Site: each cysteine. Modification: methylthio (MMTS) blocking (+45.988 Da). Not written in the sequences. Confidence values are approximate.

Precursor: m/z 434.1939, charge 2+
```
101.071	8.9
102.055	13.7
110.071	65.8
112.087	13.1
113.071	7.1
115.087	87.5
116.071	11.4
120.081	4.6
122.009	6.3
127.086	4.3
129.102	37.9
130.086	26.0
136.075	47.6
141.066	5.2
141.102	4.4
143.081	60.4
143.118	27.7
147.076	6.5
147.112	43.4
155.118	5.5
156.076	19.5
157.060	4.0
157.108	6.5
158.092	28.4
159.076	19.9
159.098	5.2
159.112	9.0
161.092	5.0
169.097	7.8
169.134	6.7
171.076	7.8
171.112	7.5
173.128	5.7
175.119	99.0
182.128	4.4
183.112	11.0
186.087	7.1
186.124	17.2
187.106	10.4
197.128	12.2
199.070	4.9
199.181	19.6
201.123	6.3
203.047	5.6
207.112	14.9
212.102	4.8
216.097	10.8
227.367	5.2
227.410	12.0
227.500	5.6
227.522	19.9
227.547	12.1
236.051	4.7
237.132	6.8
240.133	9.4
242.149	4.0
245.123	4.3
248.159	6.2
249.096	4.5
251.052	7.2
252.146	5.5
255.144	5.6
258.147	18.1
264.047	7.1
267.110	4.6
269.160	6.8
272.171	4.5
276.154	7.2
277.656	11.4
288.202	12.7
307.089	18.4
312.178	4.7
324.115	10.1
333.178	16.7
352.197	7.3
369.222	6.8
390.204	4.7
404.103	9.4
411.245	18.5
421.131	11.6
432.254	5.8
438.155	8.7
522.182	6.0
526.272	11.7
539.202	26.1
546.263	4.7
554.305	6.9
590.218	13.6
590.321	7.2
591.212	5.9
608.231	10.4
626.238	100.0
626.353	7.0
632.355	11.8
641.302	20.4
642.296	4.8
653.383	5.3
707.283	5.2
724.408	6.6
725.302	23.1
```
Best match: AAVSTNCR, 99%
Modifications: only the fixed ones
Chemical formula: C32H58N12O12S2
Mass error: -0.7 ppm
Matched intensity: 36%
Bonds covered: 6 of 7
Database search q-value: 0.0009
Protein match: Ribonuclease P protein subunit p30 (RPP30, P78346)
Location: 219-226
Measured neutral mass: 866.373 Da
Stretches of unproven order: none
Peak annotations: 175.12 = y1, 324.12 = y2, 438.16 = y3, 539.20 = y4, 626.24 = y5, 725.30 = y6, 143.08 = b2, 242.15 = b3, 157.11 = y1-18, 158.09 = y1-17, 307.09 = y2-17, 421.13 = y3-17, 522.18 = y4-17, 608.23 = y5-18, 707.28 = y6-18, 115.09 = a2, 112.09 = imm R-17

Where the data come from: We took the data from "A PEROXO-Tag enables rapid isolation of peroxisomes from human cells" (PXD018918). In terms of species, the sample is from Homo sapiens. The study introduces a peroxisome-targeted 3XHA epitope tag (PEROXO-Tag) and an anti-HA immunoprecipitation workflow for rapid isolation of peroxisomes from HEK293T cells, characterised by proteomics. The sample: strain: HEK293T; material: whole-cell lysate; extract: none (whole-cell digest); pool: Control-PEROXO and HA-PEROXO cells combined, high pH fractionated. Protease used: trypsin. The peptides were measured on Q Exactive HF-X.